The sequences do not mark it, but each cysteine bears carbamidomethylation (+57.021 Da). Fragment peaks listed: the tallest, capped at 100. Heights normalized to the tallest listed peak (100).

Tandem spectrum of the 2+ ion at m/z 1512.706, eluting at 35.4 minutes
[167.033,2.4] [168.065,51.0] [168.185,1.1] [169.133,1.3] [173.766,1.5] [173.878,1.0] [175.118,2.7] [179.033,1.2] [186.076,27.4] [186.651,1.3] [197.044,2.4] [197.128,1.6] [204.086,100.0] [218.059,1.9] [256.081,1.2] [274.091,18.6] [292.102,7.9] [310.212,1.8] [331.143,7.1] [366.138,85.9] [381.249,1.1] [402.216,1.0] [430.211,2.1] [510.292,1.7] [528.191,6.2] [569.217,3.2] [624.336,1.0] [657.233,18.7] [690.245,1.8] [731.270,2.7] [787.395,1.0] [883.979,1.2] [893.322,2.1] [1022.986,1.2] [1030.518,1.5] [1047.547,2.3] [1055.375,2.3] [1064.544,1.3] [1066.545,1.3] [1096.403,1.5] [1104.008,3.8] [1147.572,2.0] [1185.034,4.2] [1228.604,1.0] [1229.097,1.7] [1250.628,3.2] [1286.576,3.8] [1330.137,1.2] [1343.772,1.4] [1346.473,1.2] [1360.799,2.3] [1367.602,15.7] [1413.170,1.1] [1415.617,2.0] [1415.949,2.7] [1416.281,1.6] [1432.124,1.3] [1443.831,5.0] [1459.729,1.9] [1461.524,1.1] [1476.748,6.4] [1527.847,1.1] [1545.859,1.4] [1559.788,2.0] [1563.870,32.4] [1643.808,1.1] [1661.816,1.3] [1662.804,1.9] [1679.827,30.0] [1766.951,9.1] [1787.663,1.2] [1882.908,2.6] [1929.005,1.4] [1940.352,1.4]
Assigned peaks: none made
Top hit: none found

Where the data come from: Protease for the digest: trypsin. Fragmentation used: HCD.